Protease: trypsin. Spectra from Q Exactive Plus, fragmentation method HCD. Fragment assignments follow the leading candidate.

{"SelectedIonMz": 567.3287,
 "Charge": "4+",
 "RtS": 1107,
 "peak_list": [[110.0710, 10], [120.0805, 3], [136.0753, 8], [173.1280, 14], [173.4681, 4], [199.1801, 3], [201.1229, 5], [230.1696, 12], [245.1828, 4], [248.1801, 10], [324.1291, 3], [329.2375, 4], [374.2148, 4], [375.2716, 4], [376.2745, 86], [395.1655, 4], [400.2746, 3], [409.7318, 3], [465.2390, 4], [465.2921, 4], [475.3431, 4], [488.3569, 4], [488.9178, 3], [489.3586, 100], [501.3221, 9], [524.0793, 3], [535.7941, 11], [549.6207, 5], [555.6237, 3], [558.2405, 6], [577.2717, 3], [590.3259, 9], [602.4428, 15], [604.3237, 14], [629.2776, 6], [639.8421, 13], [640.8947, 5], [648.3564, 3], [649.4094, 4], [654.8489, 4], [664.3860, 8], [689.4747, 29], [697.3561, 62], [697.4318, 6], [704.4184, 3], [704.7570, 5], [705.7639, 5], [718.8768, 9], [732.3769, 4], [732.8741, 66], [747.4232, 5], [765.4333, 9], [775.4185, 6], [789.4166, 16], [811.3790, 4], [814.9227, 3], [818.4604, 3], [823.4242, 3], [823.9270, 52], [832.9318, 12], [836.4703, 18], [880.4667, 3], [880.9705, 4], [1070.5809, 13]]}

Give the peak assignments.
  110.0710 imm. H
  136.0753 imm. Y
  173.1280 internal IS-CO
  201.1229 internal IS
  230.1696 tag ion
  245.1828 y2++
  324.1291 internal HAD
  329.2375 b1
  376.2745 y1
  395.1655 internal HADA
  400.2746 b2
  465.2390 b11+++
  488.9178 b12+++
  489.3586 y2
  501.3221 b3
  535.7941 b8++
  555.6237 b14+++
  558.2405 internal PHHAD
  602.4428 y3
  604.3237 b9++
  629.2776 internal PHHADA
  639.8421 b10++
  664.3860 b4
  689.4747 y4
  697.3561 b11++
  732.8741 b12++
  747.4232 b5-H2O
  765.4333 b5
  789.4166 b13++
  818.4604 b6-H2O
  823.9270 b14-H2O++
  832.9318 b14++
  836.4703 b6
  880.4667 b15-H2O++
  880.9705 b15-H2O++ iso1
  1070.5809 b8

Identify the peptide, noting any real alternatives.
1. [TMT6plex]-VATYTAPHHADAISIIK[TMT6plex] 99%